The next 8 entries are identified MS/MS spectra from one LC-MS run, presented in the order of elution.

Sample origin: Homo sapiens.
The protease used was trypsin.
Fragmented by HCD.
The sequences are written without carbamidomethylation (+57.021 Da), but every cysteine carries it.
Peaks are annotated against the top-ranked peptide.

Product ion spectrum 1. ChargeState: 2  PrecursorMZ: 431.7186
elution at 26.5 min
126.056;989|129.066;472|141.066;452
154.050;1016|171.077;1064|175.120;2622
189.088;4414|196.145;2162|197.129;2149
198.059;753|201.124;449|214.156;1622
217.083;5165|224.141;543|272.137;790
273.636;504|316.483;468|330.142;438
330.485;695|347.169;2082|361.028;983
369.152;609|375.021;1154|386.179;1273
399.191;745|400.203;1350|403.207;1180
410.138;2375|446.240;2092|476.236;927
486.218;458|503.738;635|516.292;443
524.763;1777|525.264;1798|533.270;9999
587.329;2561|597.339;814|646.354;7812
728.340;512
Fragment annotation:
| m/z | ion |
|---|---|
| 175.120 | y1 |
| 347.169 | y3 |
| 446.240 | y4 |
| 533.270 | y5 |
| 646.354 | y6 |
| 217.083 | b2 |
| 272.137 | y2-H2O |
| 330.142 | y3-NH3 |
| 399.191 | b4-H2O |
| 189.088 | a2 |
| 201.124 | internal-IS |
Plausible peptides:
#1 SEISVGDR (prob. 99%)

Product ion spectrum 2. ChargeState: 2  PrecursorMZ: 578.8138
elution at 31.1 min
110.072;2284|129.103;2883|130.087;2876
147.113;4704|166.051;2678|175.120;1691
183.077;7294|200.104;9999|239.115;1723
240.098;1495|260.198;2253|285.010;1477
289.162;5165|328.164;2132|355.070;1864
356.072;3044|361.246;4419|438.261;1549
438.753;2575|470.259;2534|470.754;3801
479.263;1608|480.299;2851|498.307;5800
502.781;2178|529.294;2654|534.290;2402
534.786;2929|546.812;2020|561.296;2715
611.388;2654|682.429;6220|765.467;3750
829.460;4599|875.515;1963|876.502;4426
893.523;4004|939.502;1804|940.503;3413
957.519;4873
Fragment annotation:
| m/z | ion |
|---|---|
| 147.113 | y1 |
| 260.198 | y2 |
| 361.246 | y3 |
| 498.307 | y4 |
| 611.388 | y5 |
| 682.429 | y6 |
| 829.460 | y7 |
| 957.519 | y8 |
| 479.263 | y8^2 |
| 200.104 | b2 |
| 328.164 | b3 |
| 129.103 | y1-H2O |
| 130.087 | y1-NH3 |
| 480.299 | y4-H2O |
| 765.467 | y7-CH4SO |
| 893.523 | y8-CH4SO |
| 939.502 | y8-H2O |
| 940.503 | y8-NH3 |
| 470.259 | y8-H2O^2 |
| 470.754 | y8-NH3^2 |
| 534.290 | y9-H2O^2 |
| 534.786 | y9-NH3^2 |
| 183.077 | b2-NH3 |
| 546.812 | precursor-CH4SO^2 |
| 239.115 | internal-HT |
| 110.072 | H immonium |
Plausible peptides:
#1 AQQM(ox)ALHTLK (prob. 99%)

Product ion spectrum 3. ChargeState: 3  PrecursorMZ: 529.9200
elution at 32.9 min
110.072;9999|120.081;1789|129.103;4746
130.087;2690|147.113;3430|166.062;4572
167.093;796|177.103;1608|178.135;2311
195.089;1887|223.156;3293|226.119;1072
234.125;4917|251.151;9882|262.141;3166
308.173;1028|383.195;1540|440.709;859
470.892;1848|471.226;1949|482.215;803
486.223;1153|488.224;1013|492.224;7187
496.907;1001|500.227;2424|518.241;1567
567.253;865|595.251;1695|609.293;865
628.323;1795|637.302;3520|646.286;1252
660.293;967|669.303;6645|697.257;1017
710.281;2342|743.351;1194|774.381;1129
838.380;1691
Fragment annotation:
| m/z | ion |
|---|---|
| 147.113 | y1 |
| 262.141 | y2 |
| 595.251 | y4 |
| 710.281 | y5 |
| 838.380 | y6 |
| 488.224 | y7^2 |
| 567.253 | y9^2 |
| 669.303 | y11^2 |
| 492.224 | y12^3 |
| 251.151 | b2 |
| 308.173 | b3 |
| 129.103 | y1-H2O |
| 130.087 | y1-NH3 |
| 646.286 | y5-CH4SO |
| 774.381 | y6-CH4SO |
| 637.302 | y11-CH4SO^2 |
| 660.293 | y11-H2O^2 |
| 223.156 | a2 |
| 167.093 | internal-HG-CO |
| 195.089 | internal-HG |
| 110.072 | H immonium |
| 120.081 | F immonium |
Plausible peptides:
#1 LHGFTGHKDWM(ox)DK (prob. 99%)

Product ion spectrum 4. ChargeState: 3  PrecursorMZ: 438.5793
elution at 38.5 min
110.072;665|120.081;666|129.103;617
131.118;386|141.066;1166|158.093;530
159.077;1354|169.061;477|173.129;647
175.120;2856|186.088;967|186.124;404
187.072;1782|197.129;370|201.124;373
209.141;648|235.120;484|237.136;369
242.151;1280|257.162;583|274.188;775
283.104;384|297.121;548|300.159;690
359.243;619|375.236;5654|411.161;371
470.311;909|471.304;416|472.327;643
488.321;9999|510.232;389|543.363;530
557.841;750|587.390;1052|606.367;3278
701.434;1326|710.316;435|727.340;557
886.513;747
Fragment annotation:
| m/z | ion |
|---|---|
| 175.120 | y1 |
| 274.188 | y2 |
| 375.236 | y3 |
| 488.321 | y4 |
| 587.390 | y5 |
| 701.434 | y6 |
| 886.513 | y8 |
| 187.072 | b2 |
| 300.159 | b3 |
| 727.340 | b7 |
| 158.093 | y1-NH3 |
| 257.162 | y2-NH3 |
| 470.311 | y4-H2O |
| 169.061 | b2-H2O |
| 710.316 | b7-NH3 |
| 159.077 | a2 |
| 173.129 | internal-TV-CO |
| 186.088 | internal-QG |
| 201.124 | internal-TV |
| 242.151 | internal-LQ |
Plausible peptides:
#1 GELQGQNVLTVR (prob. 99%)

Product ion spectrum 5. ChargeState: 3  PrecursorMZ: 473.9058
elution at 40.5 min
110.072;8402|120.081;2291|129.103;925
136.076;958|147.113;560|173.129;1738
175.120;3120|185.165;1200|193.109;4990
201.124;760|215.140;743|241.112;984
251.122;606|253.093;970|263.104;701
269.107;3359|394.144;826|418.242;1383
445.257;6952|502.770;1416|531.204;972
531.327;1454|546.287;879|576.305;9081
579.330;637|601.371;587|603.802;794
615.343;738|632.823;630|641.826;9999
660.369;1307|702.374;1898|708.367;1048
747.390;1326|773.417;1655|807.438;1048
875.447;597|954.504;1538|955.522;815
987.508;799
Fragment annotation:
| m/z | ion |
|---|---|
| 175.120 | y1 |
| 445.257 | y8^2 |
| 502.770 | y9^2 |
| 576.305 | y10^2 |
| 641.826 | y11^2 |
| 269.107 | b2 |
| 531.204 | b4 |
| 615.343 | y5-NH3 |
| 702.374 | y6-NH3 |
| 773.417 | y7-NH3 |
| 987.508 | y9-NH3 |
| 632.823 | y11-H2O^2 |
| 241.112 | a2 |
| 263.104 | internal-FD |
| 394.144 | internal-MFD |
| 110.072 | H immonium |
| 120.081 | F immonium |
Plausible peptides:
#1 HMFDVASGRLMR (prob. 90%)

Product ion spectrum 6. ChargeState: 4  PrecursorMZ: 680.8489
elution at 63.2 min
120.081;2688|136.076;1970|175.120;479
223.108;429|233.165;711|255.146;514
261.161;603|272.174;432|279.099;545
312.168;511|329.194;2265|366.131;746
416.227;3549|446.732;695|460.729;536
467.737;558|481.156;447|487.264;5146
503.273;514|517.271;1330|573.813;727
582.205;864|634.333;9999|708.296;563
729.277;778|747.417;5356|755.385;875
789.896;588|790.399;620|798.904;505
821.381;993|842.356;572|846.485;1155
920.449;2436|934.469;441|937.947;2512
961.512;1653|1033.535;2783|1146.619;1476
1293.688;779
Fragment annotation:
| m/z | ion |
|---|---|
| 175.120 | y1 |
| 272.174 | y2 |
| 329.194 | y3 |
| 416.227 | y4 |
| 487.264 | y5 |
| 634.333 | y6 |
| 747.417 | y7 |
| 846.485 | y8 |
| 961.512 | y9 |
| 755.385 | b13^2 |
| 798.904 | b14^2 |
| 937.947 | b16^2 |
| 255.146 | y2-NH3 |
| 312.168 | y3-NH3 |
| 789.896 | b14-H2O^2 |
| 233.165 | internal-LF-CO |
| 261.161 | internal-LF |
| 279.099 | internal-YD |
| 366.131 | internal-DSY |
| 481.156 | internal-DSYD |
| 120.081 | F immonium |
| 136.076 | Y immonium |
| 790.399 | b14-H2O^2+i |
Plausible peptides:
#1 (ac)-HADKEDLVILFADSYDVLFASGPR (prob. 90%)

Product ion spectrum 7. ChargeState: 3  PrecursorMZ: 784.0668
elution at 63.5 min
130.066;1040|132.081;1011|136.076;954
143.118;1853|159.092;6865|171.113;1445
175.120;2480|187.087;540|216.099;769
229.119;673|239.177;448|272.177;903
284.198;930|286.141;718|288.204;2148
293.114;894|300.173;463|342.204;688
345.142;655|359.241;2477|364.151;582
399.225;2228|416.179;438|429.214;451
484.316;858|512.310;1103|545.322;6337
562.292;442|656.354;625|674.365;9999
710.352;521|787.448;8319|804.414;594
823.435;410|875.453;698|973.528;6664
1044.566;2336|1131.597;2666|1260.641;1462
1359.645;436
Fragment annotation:
| m/z | ion |
|---|---|
| 175.120 | y1 |
| 288.204 | y2 |
| 359.241 | y3 |
| 545.322 | y4 |
| 674.365 | y5 |
| 787.448 | y6 |
| 973.528 | y7 |
| 1044.566 | y8 |
| 1131.597 | y9 |
| 1260.641 | y10 |
| 171.113 | b2 |
| 284.198 | b3 |
| 399.225 | b4 |
| 512.310 | b5 |
| 804.414 | b7 |
| 875.453 | b8 |
| 656.354 | y5-H2O |
| 1359.645 | b13-H2O |
| 143.118 | a2 |
| 484.316 | a5 |
| 216.099 | internal-SQ |
| 229.119 | internal-LD |
| 272.177 | internal-WL-CO |
| 293.114 | internal-YE |
| 300.173 | internal-WL |
| 342.204 | internal-LLD |
| 345.142 | internal-SQE |
| 364.151 | internal-YEA |
| 416.179 | internal-EASQ |
| 429.214 | internal-WLE |
| 136.076 | Y immonium |
| 159.092 | W immonium |
Plausible peptides:
#1 GLLDLYEASQESAWLEWALR (prob. 99%)

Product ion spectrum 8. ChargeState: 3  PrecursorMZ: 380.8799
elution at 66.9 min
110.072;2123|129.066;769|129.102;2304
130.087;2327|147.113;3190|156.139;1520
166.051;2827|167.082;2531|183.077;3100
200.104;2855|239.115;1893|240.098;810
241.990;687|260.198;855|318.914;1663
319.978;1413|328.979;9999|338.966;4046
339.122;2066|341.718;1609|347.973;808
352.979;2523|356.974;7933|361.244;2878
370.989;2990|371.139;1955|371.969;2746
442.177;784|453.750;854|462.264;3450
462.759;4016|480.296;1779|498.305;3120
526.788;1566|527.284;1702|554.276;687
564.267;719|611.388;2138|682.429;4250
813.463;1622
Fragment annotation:
| m/z | ion |
|---|---|
| 147.113 | y1 |
| 260.198 | y2 |
| 361.244 | y3 |
| 498.305 | y4 |
| 611.388 | y5 |
| 682.429 | y6 |
| 341.718 | y6^2 |
| 813.463 | y7 |
| 200.104 | b2 |
| 129.102 | y1-H2O |
| 130.087 | y1-NH3 |
| 480.296 | y4-H2O |
| 462.264 | y8-H2O^2 |
| 462.759 | y8-NH3^2 |
| 526.788 | y9-NH3^2 |
| 183.077 | b2-NH3 |
| 442.177 | b4-NH3 |
| 239.115 | internal-HT |
| 110.072 | H immonium |
Plausible peptides:
#1 AQQMALHTLK (prob. 99%)